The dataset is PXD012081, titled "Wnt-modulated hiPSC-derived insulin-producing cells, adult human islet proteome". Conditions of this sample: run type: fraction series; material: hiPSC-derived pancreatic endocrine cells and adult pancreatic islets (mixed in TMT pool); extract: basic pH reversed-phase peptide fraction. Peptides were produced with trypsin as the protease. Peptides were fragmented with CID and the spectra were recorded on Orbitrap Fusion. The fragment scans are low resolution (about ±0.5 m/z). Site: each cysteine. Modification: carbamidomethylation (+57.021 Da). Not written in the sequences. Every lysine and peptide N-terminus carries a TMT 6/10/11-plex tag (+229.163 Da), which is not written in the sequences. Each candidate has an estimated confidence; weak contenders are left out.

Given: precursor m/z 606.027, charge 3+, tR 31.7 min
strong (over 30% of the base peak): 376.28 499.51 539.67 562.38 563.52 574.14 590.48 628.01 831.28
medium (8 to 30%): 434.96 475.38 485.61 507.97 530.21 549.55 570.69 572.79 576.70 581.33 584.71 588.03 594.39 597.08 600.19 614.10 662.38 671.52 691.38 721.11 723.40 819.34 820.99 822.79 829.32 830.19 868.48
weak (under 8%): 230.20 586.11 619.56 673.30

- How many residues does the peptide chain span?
  11 residues long.

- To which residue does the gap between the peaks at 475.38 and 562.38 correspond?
  That is a gap of 87.00, so it matches serine (S) (residue mass 87.03).

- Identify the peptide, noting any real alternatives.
  1. RQLLQEQESVK	99%

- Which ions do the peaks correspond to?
  b6++ (499.51), b7++ (563.52), y3 (562.38), b8++ (628.01), y1 (376.28), precursor-H2O+++ (600.19), y4 (691.38), b9++ (671.52), b5++ (434.96), y2 (475.38), b9-H2O++ (662.38), b10++ (721.11), y5 (819.34), b5 (868.48), b4-NH3 (723.40), y4-H2O (673.30)

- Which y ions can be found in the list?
  y1, y2, y3, y4 and y5.

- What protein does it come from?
  Desmoplakin (DSP, P15924), residues 1666 to 1676.

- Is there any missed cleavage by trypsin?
  No cut occurred after R1, so the count is 1.